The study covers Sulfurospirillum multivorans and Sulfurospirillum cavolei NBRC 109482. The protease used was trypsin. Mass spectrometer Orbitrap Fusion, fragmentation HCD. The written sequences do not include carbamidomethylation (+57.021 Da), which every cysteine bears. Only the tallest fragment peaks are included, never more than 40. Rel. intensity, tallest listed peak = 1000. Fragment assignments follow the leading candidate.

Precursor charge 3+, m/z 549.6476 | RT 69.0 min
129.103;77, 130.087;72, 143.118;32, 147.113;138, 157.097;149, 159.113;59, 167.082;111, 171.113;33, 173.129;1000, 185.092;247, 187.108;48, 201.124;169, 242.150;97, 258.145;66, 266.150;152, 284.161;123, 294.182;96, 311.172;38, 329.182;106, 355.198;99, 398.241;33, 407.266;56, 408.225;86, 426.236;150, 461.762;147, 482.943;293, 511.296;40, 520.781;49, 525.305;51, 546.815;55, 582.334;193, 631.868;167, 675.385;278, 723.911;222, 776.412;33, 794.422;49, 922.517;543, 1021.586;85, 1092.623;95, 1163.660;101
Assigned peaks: 147.11 is y1 +K, 294.18 is y2 +F, 407.27 is y3 +I, 922.52 is y7, 461.76 is y7²⁺, 1021.59 is y8 +V, 511.30 is y8²⁺, 1092.62 is y9 +A, 546.82 is y9²⁺, 1163.66 is y10 +A, 582.33 is y10²⁺, 631.87 is y11²⁺ +V, 675.39 is y12²⁺ +S, 723.91 is y13²⁺ +P, 482.94 is y13³⁺, 201.12 is b2 +SL, 129.10 is y1-H2O, 130.09 is y1-NH3, 173.13 is a2, 143.12 is internal VA-CO, 157.10 is internal PS-CO, 159.11 is internal SV-CO, 167.08 is internal PS-H2O, 171.11 is internal VA, 185.09 is internal PS, 187.11 is internal SV, 242.15 is internal VAA, 258.15 is internal SVA, 266.15 is internal PSV-H2O, 284.16 is internal PSV, 329.18 is internal SVAA, 355.20 is internal PSVA, 426.24 is internal PSVAA, 525.31 is internal PSVAAV, 776.41 is internal PFRDIF
Proposed sequence: SLPSVAAVPFRDIFK - 99%
PTMs: none; Theoretical neutral mass: 1645.9192 Da; Error: +1.1 ppm; Intensity explained: 95%; Species: Sulfurospirillum multivorans; Observed mass: 1645.921 Da; Order not shown by the fragments: S1-L2, P9-D12